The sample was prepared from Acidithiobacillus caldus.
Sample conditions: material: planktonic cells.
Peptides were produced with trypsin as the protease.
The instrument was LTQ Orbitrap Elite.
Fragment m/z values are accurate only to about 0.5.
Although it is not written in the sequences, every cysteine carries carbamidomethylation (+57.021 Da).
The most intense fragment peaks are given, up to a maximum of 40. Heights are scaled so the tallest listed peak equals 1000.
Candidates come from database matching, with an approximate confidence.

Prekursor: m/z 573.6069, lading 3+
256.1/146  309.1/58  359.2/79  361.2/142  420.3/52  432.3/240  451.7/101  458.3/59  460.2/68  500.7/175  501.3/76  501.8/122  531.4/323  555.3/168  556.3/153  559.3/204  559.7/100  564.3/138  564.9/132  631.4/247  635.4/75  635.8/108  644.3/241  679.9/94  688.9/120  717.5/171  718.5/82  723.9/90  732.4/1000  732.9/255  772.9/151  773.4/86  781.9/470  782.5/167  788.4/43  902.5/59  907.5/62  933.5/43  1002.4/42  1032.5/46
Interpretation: (carb)-IVSDGNGMNAWVAWR (moderate)
Assignments: b2 256.1; y5²⁺ 359.2; y2 361.2; y3 432.3; y7²⁺ 451.7; b4 458.3; y4 531.4; y11²⁺ 631.4; b12-H2O²⁺ 635.4; b12²⁺ 644.3; b13²⁺ or y12-H2O²⁺ 679.9; y12²⁺ 688.9; y5 717.5; y5 13C 718.5; y13²⁺ 732.4; b14²⁺ or y14-H2O²⁺ 772.9; y14²⁺ 781.9; y6 788.4; y7 902.5; b10 1002.4